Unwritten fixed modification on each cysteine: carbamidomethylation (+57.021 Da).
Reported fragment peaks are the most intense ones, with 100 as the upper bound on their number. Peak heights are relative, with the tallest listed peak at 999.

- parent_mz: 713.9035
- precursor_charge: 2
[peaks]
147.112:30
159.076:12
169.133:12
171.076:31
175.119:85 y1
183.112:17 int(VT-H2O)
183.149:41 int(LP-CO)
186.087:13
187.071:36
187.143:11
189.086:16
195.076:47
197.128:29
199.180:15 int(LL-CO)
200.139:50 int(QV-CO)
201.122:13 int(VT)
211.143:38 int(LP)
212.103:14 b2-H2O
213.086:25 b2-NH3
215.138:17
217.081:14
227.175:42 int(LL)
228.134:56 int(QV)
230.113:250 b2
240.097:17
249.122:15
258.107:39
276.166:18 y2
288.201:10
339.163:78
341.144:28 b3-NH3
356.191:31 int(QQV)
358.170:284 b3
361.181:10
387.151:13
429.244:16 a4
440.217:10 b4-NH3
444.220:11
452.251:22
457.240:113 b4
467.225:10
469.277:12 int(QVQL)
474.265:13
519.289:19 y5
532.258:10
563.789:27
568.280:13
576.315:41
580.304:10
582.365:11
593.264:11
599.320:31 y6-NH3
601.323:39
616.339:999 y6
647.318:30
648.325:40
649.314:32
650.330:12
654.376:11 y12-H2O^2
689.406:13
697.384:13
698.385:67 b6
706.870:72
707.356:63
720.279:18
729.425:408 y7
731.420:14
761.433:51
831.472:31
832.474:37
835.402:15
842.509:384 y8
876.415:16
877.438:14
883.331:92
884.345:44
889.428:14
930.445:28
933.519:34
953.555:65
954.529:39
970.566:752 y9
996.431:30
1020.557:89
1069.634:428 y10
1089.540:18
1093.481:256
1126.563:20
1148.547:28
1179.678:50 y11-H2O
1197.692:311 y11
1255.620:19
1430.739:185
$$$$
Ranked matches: {"TQQVQLLPSGVTR": 0.99}
PTMs: none | Calculated mass: 1425.7940 Da | Mass error: -1.1 ppm | Backbone bonds with an ion: 9 of 12 | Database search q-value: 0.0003

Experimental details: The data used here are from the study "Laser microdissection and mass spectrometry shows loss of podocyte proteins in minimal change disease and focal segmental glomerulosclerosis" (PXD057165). The sample was obtained from Homo sapiens. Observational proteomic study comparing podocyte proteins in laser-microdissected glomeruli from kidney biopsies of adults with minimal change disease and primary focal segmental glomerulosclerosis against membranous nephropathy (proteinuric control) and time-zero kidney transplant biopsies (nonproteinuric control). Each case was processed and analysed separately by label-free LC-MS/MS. The sample: material: kidney glomeruli (laser-microdissected, FFPE biopsy); clinical group: membranous nephropathy. Enzyme: trypsin. MS/MS acquired on Q Exactive.